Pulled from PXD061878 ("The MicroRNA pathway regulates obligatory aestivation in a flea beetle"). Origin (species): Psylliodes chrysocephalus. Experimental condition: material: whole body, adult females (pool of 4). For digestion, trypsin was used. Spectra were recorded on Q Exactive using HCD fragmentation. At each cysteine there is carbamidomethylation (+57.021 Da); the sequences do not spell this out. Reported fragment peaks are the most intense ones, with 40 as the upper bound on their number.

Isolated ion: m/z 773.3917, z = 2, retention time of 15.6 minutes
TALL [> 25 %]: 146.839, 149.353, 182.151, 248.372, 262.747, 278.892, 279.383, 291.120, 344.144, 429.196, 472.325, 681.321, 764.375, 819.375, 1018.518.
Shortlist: {"IAEDVAKEEEKER": "high, 90%"}
Modifications: none; Molecular formula: C64H108N18O26; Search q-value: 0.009; From protein: Ferritin (PSYICH_LOCUS2826, A0A9P0CJ53); Protein positions: 121-133; Species: Psylliodes chrysocephalus
Annotated peaks: 344.144 -> int(EDV); 429.196 -> b4; 681.321 -> y11^2+; 764.375 -> parent-H2O^2+; 819.375 -> y6; 1018.518 -> y8